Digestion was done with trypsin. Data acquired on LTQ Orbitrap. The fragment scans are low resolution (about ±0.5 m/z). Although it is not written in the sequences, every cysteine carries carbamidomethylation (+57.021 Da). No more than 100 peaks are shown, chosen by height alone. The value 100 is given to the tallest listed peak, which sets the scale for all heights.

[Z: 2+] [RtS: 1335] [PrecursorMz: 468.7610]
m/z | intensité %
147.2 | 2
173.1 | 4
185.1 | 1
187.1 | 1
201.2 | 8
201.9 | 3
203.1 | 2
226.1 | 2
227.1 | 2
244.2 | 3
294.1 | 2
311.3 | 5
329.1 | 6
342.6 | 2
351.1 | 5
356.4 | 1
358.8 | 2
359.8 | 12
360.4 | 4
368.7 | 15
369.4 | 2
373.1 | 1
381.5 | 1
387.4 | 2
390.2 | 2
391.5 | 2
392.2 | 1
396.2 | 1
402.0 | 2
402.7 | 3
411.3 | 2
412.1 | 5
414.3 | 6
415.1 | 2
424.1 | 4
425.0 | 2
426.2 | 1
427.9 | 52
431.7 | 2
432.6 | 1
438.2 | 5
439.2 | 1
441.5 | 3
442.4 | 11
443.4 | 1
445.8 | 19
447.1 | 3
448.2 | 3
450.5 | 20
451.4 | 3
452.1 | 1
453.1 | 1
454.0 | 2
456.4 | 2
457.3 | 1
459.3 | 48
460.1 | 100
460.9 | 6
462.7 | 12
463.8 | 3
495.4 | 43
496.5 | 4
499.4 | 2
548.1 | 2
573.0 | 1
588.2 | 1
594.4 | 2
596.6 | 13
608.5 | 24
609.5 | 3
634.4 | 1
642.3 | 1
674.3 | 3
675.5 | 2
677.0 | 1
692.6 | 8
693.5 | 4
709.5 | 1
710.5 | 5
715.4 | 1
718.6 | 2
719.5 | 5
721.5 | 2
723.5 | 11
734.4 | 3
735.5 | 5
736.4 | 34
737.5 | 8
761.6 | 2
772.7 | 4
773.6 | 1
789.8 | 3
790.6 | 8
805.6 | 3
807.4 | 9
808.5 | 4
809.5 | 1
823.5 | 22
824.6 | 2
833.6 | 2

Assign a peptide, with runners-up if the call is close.
ISQLGSGFK (0.99)

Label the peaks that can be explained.
ion	m/z
y1	147.2
y4	438.2
y5	495.4
y6	608.5
y7	736.4
y7^2	368.7
y8	823.5
b2	201.2
b4	442.4
b8	790.6
y7-NH3	719.5
y7-H2O^2	359.8
y8-H2O	805.6
b3-H2O	311.3
p-H2O^2	460.1
y4 isotope	439.2
b4 isotope	443.4
y5 isotope	496.5
y6 isotope	609.5
y7 isotope	737.5
y8 isotope	824.6

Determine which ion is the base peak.
m/z 460.1 represents p-H2O^2, namely the whole peptide after loss of water.

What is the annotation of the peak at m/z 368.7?
mz=368.7; ion=y7^2; description=the last 7 residues (QLGSGFK), charge 2+

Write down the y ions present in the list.
y1, y4, y5, y6, y7 and y8.